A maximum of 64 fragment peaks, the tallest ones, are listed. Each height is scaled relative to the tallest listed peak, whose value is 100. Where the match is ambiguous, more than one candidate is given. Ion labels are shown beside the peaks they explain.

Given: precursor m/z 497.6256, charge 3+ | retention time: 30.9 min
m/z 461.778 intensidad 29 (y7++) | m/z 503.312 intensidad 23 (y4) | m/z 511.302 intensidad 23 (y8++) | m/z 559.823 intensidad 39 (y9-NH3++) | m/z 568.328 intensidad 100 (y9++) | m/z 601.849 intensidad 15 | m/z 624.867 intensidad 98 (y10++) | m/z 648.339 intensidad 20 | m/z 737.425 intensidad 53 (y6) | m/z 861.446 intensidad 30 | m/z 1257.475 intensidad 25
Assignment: EIINVK[Carbamidomethyl]SFIDKK
Match confidence: 90%
Alternatives: n/a
Molecular formula: C68H115N17O20
Calculated mass: 1489.8504 Da
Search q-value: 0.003
Measured neutral mass: 1489.855 Da

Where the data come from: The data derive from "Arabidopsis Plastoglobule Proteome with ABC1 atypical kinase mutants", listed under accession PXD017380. The sample material stems from Arabidopsis thaliana. Experimental condition: strain: Col-0; time: 2.5 weeks growth; medium: soil, 16 hour photoperiod. The peptides come from proteins digested with trypsin. The mass spectrometer was Q Exactive.